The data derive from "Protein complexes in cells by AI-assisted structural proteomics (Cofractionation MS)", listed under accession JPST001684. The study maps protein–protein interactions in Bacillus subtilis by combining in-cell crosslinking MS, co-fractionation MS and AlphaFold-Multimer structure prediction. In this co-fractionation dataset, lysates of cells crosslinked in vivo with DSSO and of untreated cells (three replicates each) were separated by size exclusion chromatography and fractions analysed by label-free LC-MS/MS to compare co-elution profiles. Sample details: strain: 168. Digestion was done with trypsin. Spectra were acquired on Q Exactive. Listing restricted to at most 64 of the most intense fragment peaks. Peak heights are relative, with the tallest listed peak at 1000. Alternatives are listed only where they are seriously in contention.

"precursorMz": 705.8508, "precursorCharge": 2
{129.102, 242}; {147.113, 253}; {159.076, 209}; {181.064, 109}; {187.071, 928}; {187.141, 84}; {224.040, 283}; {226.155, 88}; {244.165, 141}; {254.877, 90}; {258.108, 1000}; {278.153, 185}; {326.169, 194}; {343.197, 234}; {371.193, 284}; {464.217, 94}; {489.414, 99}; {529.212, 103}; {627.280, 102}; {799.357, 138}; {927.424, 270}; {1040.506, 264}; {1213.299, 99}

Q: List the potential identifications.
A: GEALIQTAYGEMK
Estimated confidence: high
Other possibilities: none found

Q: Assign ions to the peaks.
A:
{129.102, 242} [y1-18]; {147.113, 253} [y1]; {159.076, 209} [a2]; {181.064, 109} [?]; {187.071, 928} [b2]; {187.141, 84} [?]; {224.040, 283} [?]; {226.155, 88} [?]; {244.165, 141} [?]; {254.877, 90} [?]; {258.108, 1000} [b3]; {278.153, 185} [y2]; {326.169, 194} [?]; {343.197, 234} [a4]; {371.193, 284} [b4]; {464.217, 94} [y4]; {489.414, 99} [?]; {529.212, 103} [?]; {627.280, 102} [y5]; {799.357, 138} [?]; {927.424, 270} [y8]; {1040.506, 264} [y9]; {1213.299, 99} [?]

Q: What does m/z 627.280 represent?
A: m/z 627.280 is assigned as y5, that is, the last 5 residues (YGEMK), charge 1+.

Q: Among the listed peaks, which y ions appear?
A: y1, y2, y4, y5, y8 and y9.

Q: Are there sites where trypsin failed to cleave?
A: No.

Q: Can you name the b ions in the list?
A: b2, b3 and b4.